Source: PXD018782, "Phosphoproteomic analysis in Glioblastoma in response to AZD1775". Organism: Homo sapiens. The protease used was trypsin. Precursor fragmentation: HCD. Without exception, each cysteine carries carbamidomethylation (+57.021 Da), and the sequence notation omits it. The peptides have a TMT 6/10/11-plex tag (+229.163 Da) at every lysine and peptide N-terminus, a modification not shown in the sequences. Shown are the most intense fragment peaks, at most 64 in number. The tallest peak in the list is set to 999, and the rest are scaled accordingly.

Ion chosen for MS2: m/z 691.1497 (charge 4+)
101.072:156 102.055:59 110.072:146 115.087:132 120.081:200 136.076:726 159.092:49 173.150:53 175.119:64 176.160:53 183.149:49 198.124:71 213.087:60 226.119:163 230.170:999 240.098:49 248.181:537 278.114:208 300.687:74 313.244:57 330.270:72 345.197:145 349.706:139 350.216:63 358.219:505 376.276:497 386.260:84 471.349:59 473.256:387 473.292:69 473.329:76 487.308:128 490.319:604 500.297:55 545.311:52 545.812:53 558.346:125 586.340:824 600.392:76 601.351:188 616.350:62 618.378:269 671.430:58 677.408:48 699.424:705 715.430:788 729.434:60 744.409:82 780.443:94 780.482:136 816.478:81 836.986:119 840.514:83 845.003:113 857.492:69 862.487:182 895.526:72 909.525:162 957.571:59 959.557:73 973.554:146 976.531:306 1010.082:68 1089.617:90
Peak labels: cleaved tag at 230.170, b(3)+ at 586.340, y(4)+ at 715.430, immonium Y at 136.076, b(4)+ at 699.424, y(2)+ at 490.319, y(4)++ at 358.219, y(1)+ at 376.276, b(2)+ at 473.256, b(6)+ at 976.531, y(3)+ at 618.378, internal YN at 278.114, y(3)-NH3+ at 601.351, b(5)+ at 862.487, internal PQ at 226.119, b(11)++ at 909.525, immonium Q at 101.072, b(12)++ at 973.554, b(1)+ at 345.197, y(4)-NH3++ at 349.706, b(9)++ at 780.482, internal KE at 487.308, a(3)+ at 558.346, y(10)++ at 836.986, b(10)++ at 845.003, y(9)++ at 780.443, b(7)+ at 1089.617, internal KEEQ at 744.409, y(5)+ at 816.478, internal LKE at 600.392, internal PQ-CO at 198.124, y(2)-NH3+ at 473.292, internal KEE at 616.350, internal LKEE at 729.434, internal LK at 471.349, immonium E at 102.055, a(4)+ at 671.430
Best match: DQLIYNLLKEEQTPQNK
Match probability: 99%
Could also be: -
Elemental formula: C115[13C]12H208N27[15N]3O37
Calculated monoisotopic mass: 2760.5630 Da
Precursor mass error: +2.4 ppm
Explained intensity: 80%
Protein match: L-lactate dehydrogenase A chain (LDHA, P00338)
Species: Homo sapiens
Precursor neutral mass: 2760.570 Da
Residues the ladder does not order: none